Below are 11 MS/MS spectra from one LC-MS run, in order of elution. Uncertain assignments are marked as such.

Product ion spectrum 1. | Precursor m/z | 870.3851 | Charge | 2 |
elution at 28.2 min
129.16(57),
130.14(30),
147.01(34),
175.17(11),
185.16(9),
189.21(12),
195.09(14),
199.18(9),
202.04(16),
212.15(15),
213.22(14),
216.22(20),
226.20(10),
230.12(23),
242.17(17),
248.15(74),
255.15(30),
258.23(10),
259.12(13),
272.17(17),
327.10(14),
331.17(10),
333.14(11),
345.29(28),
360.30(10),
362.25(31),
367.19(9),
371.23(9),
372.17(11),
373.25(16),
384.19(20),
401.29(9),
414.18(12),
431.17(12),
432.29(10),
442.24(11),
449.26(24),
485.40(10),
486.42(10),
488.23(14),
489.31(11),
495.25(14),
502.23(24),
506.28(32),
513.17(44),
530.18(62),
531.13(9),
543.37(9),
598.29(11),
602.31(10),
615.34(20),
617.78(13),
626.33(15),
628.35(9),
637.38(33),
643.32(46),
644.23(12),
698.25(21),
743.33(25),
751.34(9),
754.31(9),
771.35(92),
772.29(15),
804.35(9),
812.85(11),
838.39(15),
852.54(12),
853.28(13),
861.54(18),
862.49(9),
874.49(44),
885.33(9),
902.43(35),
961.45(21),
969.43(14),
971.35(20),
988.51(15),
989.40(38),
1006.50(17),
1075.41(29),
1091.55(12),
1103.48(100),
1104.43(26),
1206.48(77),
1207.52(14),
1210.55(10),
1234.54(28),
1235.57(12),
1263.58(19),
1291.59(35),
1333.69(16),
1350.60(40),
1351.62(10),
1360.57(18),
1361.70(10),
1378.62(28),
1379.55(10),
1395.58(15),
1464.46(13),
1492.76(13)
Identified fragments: 147.01 -> y1, 248.15 -> y2, 362.25 -> y3, 449.26 -> y4, 506.28 -> y5, 637.38 -> y6, 751.34 -> y7, 838.39 -> y8, 969.43 -> y9, 485.40 -> y9++, 1210.55 -> y11, 812.85 -> y14++, 272.17 -> b2, 401.29 -> b3, 530.18 -> b4, 643.32 -> b5, 771.35 -> b6, 902.43 -> b7, 989.40 -> b8, 1103.48 -> b9, 1234.54 -> b10, 1291.59 -> b11, 1378.62 -> b12, 1492.76 -> b13, 129.16 -> y1-H2O, 230.12 -> y2-H2O, 488.23 -> y5-H2O, 255.15 -> b2-NH3, 384.19 -> b3-NH3, 513.17 -> b4-NH3, 626.33 -> b5-NH3, 754.31 -> b6-NH3, 971.35 -> b8-H2O, 1360.57 -> b12-H2O, 373.25 -> a3, 502.23 -> a4, 615.34 -> a5, 743.33 -> a6, 1263.58 -> a11, 861.54 -> prec-H2O++, 531.13 -> b4 M+1, 644.23 -> b5 M+1, 772.29 -> b6 M+1, 1104.43 -> b9 M+1, 1235.57 -> b10 M+1, 1361.70 -> b12-H2O M+1, 1379.55 -> b12 M+1
Suggested sequence: DREEIQMSNMGSNTK [99%]
Precursor mass error: -3.3 ppm
Order taken from the database: none

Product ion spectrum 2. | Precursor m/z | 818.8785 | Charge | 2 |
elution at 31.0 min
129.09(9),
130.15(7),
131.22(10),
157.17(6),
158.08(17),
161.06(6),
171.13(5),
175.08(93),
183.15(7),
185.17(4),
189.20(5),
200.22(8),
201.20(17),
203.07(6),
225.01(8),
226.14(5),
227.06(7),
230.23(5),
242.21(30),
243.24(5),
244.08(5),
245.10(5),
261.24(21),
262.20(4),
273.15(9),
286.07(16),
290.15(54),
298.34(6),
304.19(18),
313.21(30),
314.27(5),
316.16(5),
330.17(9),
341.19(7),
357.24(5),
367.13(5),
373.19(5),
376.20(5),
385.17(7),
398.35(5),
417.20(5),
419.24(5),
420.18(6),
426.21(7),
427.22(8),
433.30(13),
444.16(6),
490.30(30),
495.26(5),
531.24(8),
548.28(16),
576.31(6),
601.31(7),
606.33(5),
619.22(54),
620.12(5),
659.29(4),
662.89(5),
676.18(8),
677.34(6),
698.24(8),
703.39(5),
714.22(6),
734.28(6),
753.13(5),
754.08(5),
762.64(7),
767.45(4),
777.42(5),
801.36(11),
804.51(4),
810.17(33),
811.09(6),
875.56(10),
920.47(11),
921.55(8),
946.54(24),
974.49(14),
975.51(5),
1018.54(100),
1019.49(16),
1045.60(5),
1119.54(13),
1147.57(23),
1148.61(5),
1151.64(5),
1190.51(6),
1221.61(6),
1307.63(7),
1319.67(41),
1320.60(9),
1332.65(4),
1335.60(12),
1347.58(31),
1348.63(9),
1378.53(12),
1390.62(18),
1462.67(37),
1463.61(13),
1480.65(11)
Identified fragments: no ion series assigned
Suggested sequence: unidentified

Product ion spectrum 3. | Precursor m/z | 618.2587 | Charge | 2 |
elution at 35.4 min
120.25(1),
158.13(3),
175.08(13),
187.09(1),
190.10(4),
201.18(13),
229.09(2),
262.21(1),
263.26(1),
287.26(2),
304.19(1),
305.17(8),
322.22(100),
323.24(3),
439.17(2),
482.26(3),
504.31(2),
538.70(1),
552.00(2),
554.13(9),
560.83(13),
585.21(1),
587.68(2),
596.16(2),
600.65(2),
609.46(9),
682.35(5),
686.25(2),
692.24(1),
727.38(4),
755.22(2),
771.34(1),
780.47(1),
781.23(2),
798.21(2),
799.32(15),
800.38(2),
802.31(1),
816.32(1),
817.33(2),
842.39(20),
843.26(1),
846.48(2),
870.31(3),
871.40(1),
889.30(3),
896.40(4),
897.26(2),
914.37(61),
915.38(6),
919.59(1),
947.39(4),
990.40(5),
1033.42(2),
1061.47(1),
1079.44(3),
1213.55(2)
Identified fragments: no ion series assigned
Suggested sequence: no reliable match

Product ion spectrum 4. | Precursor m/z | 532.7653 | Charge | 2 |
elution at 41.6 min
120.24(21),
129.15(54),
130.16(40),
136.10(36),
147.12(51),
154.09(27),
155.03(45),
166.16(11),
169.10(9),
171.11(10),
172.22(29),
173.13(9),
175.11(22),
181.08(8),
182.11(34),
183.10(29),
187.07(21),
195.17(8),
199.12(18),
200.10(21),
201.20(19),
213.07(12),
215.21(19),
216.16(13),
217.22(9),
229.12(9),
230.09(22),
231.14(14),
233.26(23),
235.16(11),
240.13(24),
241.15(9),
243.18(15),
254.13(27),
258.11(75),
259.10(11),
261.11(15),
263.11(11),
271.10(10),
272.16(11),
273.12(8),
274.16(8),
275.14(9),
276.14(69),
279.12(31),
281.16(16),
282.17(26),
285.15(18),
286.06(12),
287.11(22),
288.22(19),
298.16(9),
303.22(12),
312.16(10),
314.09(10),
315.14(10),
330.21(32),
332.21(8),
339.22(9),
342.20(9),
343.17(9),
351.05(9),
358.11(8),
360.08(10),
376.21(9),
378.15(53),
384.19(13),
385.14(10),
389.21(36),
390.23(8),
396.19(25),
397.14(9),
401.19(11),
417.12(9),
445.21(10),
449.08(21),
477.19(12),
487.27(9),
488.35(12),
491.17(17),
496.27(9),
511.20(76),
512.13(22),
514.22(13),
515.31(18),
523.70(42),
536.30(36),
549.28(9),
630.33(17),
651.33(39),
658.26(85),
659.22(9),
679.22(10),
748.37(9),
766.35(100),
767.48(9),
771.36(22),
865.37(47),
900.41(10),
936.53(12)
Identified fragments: 147.12 -> y1, 276.14 -> y2, 389.21 -> y3, 536.30 -> y4, 651.33 -> y5, 766.35 -> y6, 865.37 -> y7, 936.53 -> y8, 200.10 -> b2, 129.15 -> y1-H2O, 748.37 -> y6-H2O, 182.11 -> b2-H2O, 281.16 -> b3-H2O, 282.17 -> b3-NH3, 396.19 -> b4-H2O, 511.20 -> b5-H2O, 658.26 -> b6-H2O, 771.36 -> b7-H2O, 900.41 -> b8-H2O, 271.10 -> a3, 523.70 -> prec-H2O++, 390.23 -> y3 M+1, 512.13 -> b5-H2O M+1, 767.48 -> y6 M+1
Suggested sequence: QAVDDFIEK [99%]
Precursor mass error: -2.4 ppm
Order taken from the database: none

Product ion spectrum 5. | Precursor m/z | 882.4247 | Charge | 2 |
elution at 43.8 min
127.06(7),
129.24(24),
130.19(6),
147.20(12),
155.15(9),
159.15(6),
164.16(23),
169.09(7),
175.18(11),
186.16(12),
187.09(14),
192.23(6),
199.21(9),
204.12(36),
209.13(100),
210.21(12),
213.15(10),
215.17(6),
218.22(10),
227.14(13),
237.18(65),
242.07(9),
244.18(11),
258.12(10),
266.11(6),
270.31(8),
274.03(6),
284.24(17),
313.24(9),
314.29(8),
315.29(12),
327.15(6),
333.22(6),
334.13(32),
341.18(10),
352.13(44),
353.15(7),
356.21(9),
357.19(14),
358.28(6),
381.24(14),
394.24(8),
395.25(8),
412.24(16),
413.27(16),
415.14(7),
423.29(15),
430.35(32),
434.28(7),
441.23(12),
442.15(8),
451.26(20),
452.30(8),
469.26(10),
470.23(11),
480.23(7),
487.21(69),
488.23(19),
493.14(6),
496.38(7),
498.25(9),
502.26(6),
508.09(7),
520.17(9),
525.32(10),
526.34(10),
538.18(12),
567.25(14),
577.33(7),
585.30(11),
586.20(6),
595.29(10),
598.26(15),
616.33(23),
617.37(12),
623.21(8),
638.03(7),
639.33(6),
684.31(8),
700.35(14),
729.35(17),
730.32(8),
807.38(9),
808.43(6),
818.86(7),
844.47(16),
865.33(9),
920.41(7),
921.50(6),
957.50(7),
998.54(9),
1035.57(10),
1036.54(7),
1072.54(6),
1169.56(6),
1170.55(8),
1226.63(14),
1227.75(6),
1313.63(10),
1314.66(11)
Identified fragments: 147.20 -> y1, 204.12 -> y2, 333.22 -> y3, 430.35 -> y4, 487.21 -> y5, 616.33 -> y6, 729.35 -> y7, 844.47 -> y8, 957.50 -> y9, 1072.54 -> y10, 1169.56 -> y11, 585.30 -> y11++, 1226.63 -> y12, 1313.63 -> y13, 237.18 -> b2, 352.13 -> b3, 451.26 -> b4, 538.18 -> b5, 595.29 -> b6, 807.38 -> b8, 920.41 -> b9, 1035.57 -> b10, 186.16 -> y2-H2O, 187.09 -> y2-NH3, 412.24 -> y4-H2O, 413.27 -> y4-NH3, 469.26 -> y5-H2O, 334.13 -> b3-H2O, 434.28 -> b4-NH3, 577.33 -> b6-H2O, 209.13 -> a2, 423.29 -> a4, 567.25 -> a6, 470.23 -> y5-NH3 or y9-H2O++, 353.15 -> b3 M+1, 452.30 -> b4 M+1, 488.23 -> y5 M+1, 730.32 -> y7 M+1, 1036.54 -> b10 M+1, 1227.75 -> y12 M+1
Suggested sequence: HVDVSGPDIDIEGPEGK [99%]
Precursor mass error: -1.4 ppm
Order taken from the database: H1-V2

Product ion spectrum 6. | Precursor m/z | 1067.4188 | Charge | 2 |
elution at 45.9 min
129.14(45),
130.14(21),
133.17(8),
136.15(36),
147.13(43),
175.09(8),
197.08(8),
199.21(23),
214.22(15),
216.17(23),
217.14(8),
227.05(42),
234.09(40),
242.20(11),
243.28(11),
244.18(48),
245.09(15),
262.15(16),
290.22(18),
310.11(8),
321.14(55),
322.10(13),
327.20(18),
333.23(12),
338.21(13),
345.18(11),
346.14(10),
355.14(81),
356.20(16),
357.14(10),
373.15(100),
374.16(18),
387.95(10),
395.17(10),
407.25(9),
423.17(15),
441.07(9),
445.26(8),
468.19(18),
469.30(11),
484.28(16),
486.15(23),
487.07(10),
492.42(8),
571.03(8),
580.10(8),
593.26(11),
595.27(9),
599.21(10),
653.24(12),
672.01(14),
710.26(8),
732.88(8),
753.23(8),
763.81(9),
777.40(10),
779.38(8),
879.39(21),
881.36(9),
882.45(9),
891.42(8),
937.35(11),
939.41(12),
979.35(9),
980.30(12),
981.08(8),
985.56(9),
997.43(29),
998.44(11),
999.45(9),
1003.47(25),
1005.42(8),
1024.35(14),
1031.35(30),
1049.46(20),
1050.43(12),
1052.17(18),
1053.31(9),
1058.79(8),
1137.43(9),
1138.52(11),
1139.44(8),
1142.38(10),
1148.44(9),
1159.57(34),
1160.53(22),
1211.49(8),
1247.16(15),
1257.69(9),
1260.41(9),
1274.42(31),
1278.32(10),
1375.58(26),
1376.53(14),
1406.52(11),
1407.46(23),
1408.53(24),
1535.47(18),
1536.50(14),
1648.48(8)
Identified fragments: 147.13 -> y1, 234.09 -> y2, 321.14 -> y3, 484.28 -> y4, 1137.43 -> y9, 1274.42 -> y10, 1375.58 -> y11, 1535.47 -> y12, 1648.48 -> y13, 881.36 -> y14++, 245.09 -> b2, 373.15 -> b3, 486.15 -> b4, 599.21 -> b5, 997.43 -> b8, 1407.46 -> b11, 129.14 -> y1-H2O, 595.27 -> y5-H2O, 710.26 -> y6-NH3, 227.05 -> b2-H2O, 355.14 -> b3-H2O, 468.19 -> b4-H2O, 979.35 -> b8-H2O, 980.30 -> b8-NH3, 345.18 -> a3, 136.15 -> imm Y, 356.20 -> b3-H2O M+1, 374.16 -> b3 M+1, 487.07 -> b4 M+1, 998.44 -> b8 M+1, 1376.53 -> y11 M+1, 1408.53 -> b11 M+1, 1536.50 -> y12 M+1
Suggested sequence: EDQLLC(cam)TDC(cam)YSNEYSSK with a sodium ion in place of a proton (+21.982 Da); the site is not settled [90%]

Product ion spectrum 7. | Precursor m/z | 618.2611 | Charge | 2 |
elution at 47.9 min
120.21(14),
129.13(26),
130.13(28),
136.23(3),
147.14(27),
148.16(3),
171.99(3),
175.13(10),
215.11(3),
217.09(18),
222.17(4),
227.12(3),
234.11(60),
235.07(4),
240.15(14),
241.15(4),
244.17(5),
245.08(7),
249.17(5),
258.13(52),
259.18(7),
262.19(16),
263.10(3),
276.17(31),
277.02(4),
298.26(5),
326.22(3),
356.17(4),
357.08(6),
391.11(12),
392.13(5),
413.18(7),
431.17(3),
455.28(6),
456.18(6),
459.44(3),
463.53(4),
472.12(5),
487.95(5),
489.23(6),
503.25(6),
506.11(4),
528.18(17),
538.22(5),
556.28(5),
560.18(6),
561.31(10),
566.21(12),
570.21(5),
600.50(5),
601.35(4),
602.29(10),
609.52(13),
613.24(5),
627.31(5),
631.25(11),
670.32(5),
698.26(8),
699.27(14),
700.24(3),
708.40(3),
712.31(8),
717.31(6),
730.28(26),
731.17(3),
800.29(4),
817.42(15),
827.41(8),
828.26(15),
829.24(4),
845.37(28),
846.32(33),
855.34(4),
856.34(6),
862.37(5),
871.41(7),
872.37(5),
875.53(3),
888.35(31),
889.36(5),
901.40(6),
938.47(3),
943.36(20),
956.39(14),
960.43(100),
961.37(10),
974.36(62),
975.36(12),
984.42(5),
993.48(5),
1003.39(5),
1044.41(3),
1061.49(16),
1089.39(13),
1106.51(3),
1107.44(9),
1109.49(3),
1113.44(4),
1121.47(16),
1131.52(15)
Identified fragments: 147.14 -> y1, 276.17 -> y2, 538.22 -> y4, 708.40 -> y6, 974.36 -> y8, 1121.47 -> y9, 561.31 -> y9++, 262.19 -> b2, 528.18 -> b4, 627.31 -> b5, 698.26 -> b6, 960.43 -> b8, 1089.39 -> b9, 129.13 -> y1-H2O, 130.13 -> y1-NH3, 258.13 -> y2-H2O, 956.39 -> y8-H2O, 244.17 -> b2-H2O, 245.08 -> b2-NH3, 943.36 -> b8-NH3, 234.11 -> a2, 670.32 -> a6, 391.11 -> y3 or b3, 828.26 -> b7-NH3 or y7-NH3, 845.37 -> y7 or b7, 609.52 -> prec-H2O++, 120.21 -> imm F, 961.37 -> b8 M+1, 975.36 -> y8 M+1
Suggested sequence: NFEDVAFDEK, carrying a sodium ion in place of a proton (+21.982 Da) at an undetermined site [90%]

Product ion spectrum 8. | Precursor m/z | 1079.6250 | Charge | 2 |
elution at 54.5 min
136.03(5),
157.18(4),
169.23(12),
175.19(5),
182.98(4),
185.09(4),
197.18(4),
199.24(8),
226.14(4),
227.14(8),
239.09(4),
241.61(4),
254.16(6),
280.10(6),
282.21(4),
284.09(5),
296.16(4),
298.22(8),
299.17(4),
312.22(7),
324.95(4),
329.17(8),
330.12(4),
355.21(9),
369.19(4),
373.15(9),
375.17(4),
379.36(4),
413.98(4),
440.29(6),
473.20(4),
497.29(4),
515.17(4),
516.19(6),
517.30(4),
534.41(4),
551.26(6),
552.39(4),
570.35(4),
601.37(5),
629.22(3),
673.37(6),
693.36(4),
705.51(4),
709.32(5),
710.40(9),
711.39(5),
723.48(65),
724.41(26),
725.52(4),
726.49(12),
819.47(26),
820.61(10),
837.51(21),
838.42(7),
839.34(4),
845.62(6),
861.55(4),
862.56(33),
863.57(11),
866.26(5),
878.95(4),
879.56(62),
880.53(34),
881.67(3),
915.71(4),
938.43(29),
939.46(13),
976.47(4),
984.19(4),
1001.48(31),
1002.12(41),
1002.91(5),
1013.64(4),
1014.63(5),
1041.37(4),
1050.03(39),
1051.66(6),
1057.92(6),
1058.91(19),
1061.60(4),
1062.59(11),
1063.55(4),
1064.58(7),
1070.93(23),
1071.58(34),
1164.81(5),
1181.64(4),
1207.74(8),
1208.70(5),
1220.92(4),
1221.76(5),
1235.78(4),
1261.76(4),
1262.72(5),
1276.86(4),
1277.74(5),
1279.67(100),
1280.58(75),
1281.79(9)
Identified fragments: 175.19 -> y1, 329.17 -> y3, 711.39 -> y6, 879.56 -> y8, 227.14 -> b2, 284.09 -> b3, 355.21 -> b4, 570.35 -> b6, 726.49 -> b7, 938.43 -> b9, 1051.66 -> b10, 1279.67 -> b12, 837.51 -> b16++, 157.18 -> y1-H2O, 312.22 -> y3-NH3, 861.55 -> y8-H2O, 709.32 -> b7-NH3, 1261.76 -> b12-H2O, 1262.72 -> b12-NH3, 199.24 -> a2, 1070.93 -> prec-H2O++, 1071.58 -> prec-NH3++, 880.53 -> y8 M+1, 939.46 -> b9 M+1, 1280.58 -> b12 M+1
Suggested sequence: IIGATNRPDIIDPAILRPGR [99%]
Precursor mass error: -1.3 ppm
Order taken from the database: T5-N6, P8-D9, I11-D12, P13-A14, P18-G19

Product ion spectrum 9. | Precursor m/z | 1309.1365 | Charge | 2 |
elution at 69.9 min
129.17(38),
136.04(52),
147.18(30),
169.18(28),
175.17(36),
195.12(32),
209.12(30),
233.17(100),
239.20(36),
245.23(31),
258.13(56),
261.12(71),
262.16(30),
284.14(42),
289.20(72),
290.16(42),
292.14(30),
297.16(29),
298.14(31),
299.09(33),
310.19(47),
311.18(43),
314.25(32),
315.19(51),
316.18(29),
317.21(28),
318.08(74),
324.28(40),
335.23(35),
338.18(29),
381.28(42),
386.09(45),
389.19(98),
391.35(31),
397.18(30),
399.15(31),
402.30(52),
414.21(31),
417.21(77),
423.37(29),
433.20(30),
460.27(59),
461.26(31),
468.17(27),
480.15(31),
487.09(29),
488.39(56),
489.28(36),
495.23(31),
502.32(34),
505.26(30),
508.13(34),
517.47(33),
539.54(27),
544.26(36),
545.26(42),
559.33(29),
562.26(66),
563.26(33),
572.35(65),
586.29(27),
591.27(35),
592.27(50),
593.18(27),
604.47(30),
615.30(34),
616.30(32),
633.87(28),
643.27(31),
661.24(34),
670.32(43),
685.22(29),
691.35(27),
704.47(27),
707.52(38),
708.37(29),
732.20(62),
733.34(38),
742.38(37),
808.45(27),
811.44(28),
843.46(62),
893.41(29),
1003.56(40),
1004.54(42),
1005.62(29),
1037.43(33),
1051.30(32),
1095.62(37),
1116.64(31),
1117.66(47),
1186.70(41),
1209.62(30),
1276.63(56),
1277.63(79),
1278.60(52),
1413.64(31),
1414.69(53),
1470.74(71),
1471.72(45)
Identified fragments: 175.17 -> y1, 289.20 -> y3, 402.30 -> y4, 572.35 -> y6, 742.38 -> y8, 843.46 -> y9, 1003.56 -> y10, 1116.64 -> y11, 1276.63 -> y12, 1413.64 -> y13, 707.52 -> y13++, 1470.74 -> y14, 893.41 -> y18++, 245.23 -> b2, 505.26 -> b4, 562.26 -> b5, 661.24 -> b6, 732.20 -> b7, 487.09 -> b4-H2O, 643.27 -> b6-H2O, 704.47 -> a7, 136.04 -> imm Y, 733.34 -> b7 M+1, 1471.72 -> y14 M+1
Suggested sequence: EDPYGVAVGGTVGHC(cam)LC(cam)TGLAVIGGR isolated at M+2 [99%]
Order taken from the database: E1-D2, P3-Y4, G9-V12, G19-L20, A21-V22

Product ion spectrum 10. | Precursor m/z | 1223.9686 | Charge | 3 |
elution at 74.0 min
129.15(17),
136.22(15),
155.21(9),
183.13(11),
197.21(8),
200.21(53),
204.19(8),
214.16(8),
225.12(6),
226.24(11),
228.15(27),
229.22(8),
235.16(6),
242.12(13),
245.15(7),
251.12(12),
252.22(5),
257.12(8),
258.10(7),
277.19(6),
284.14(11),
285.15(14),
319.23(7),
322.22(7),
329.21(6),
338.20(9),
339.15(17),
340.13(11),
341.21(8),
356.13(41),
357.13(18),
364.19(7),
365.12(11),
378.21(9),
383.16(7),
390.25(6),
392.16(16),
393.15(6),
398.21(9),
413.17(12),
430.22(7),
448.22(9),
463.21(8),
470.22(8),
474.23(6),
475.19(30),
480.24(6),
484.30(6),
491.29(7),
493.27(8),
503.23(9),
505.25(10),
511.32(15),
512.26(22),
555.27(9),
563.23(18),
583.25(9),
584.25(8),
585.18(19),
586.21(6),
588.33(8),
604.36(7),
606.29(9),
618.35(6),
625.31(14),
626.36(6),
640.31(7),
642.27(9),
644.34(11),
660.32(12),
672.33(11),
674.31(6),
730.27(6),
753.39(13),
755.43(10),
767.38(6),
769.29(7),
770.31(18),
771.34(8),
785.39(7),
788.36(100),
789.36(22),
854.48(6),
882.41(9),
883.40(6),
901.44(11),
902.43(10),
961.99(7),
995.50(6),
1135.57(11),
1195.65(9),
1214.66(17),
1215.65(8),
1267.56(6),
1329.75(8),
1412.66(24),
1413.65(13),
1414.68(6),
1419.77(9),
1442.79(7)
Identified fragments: 204.19 -> y2, 319.23 -> y3, 448.22 -> y4, 563.23 -> y5, 788.36 -> y7, 901.44 -> y8, 1412.66 -> y13, 961.99 -> y18++, 228.15 -> b2, 356.13 -> b3, 129.15 -> y1-H2O, 430.22 -> y4-H2O, 674.31 -> y6-NH3, 770.31 -> y7-H2O, 338.20 -> b3-H2O, 339.15 -> b3-NH3, 200.21 -> a2, 789.36 -> y7 M+1, 1413.65 -> y13 M+1
Suggested sequence: NLQLDYVDLYLIHFPVSVKPGEEVIPKDEN(deam)GK [90%]
Precursor mass error: -3.8 ppm
Order taken from the database: N1-L2, L4-F14, P15-K19, P20-V24, P26-K27, G31-K32

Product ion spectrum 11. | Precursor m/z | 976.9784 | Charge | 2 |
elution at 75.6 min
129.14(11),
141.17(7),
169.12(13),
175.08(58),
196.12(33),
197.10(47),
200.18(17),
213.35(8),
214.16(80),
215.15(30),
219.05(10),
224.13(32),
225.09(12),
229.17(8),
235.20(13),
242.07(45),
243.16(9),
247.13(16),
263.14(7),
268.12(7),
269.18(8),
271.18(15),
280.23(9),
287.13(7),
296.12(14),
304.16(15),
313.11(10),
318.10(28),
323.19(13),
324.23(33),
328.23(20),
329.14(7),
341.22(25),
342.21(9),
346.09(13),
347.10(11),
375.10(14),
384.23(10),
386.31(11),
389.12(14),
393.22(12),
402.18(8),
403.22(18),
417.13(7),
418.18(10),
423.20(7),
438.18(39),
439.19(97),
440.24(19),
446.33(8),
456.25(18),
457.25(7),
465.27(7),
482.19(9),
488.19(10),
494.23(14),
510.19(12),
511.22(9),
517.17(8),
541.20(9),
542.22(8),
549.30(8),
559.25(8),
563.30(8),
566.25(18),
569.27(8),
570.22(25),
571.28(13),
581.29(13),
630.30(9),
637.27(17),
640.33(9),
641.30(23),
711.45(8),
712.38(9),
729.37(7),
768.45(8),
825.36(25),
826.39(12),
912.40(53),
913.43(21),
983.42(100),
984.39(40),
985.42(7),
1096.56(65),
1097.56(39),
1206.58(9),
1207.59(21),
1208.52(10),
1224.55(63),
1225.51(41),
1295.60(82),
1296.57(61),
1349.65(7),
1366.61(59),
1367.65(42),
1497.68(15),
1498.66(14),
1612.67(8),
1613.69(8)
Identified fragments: 175.08 -> y1, 304.16 -> y2, 403.22 -> y3, 566.25 -> y4, 637.27 -> y5, 768.45 -> y6, 825.36 -> y7, 912.40 -> y8, 983.42 -> y9, 1096.56 -> y10, 1224.55 -> y11, 1295.60 -> y12, 1366.61 -> y13, 1497.68 -> y14, 1612.67 -> y15, 242.07 -> b2, 341.22 -> b3, 456.25 -> b4, 729.37 -> b7, 287.13 -> y2-NH3, 1206.58 -> y11-H2O, 1207.59 -> y11-NH3, 1349.65 -> y13-NH3, 224.13 -> b2-H2O, 323.19 -> b3-H2O, 324.23 -> b3-NH3, 438.18 -> b4-H2O, 439.19 -> b4-NH3, 569.27 -> b5-H2O, 570.22 -> b5-NH3, 640.33 -> b6-H2O, 641.30 -> b6-NH3, 711.45 -> b7-H2O, 712.38 -> b7-NH3, 214.16 -> a2, 313.11 -> a3, 559.25 -> a5, 630.30 -> a6, 440.24 -> b4-NH3 M+1, 457.25 -> b4 M+1, 826.39 -> y7 M+1, 913.43 -> y8 M+1, 984.39 -> y9 M+1, 1097.56 -> y10 M+1, 1208.52 -> y11-NH3 M+1, 1225.51 -> y11 M+1, 1296.57 -> y12 M+1, 1367.65 -> y13 M+1, 1498.66 -> y14 M+1, 1613.69 -> y15 M+1
Suggested sequence: QLVDMAAQIASGMAYVER [99%]
Precursor mass error: -3.7 ppm
Order taken from the database: Q1-L2

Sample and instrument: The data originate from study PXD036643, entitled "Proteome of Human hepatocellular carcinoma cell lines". Source organism: Homo sapiens. Experimental condition: run type: fraction series; strain: HCCLM3; material: cultured cells; health: hepatocellular carcinoma; medium: DMEM with 10% fetal bovine serum; extract: whole-cell lysate tryptic peptides, high-pH reversed-phase fractionated; fraction: 1. Proteins were cut into peptides with trypsin. Fragmentation was carried out by HCD, with Q Exactive HF as the instrument. Fragment tolerance: 0.5 m/z.